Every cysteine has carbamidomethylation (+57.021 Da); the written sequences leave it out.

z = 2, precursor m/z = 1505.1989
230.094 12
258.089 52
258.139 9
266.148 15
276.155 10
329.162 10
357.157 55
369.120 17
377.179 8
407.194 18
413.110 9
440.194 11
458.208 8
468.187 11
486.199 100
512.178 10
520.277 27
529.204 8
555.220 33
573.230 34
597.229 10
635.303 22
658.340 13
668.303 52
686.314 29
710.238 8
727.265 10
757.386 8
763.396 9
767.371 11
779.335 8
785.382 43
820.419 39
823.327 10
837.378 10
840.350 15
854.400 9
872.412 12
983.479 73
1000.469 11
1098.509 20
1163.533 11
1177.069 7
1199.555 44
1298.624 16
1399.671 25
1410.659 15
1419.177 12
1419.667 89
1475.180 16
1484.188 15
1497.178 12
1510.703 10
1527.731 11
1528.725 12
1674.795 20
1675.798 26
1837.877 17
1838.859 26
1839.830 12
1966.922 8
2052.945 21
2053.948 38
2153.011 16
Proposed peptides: unassigned
Neutral mass: 3008.383 Da

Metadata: The origin of the sample is Homo sapiens. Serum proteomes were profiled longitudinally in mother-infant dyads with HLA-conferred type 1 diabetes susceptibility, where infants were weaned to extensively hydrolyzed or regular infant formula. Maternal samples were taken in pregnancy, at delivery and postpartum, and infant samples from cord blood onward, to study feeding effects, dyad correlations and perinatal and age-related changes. Digestion of the proteins employed trypsin. Peptides were fragmented with HCD and the spectra were recorded on Q Exactive HF.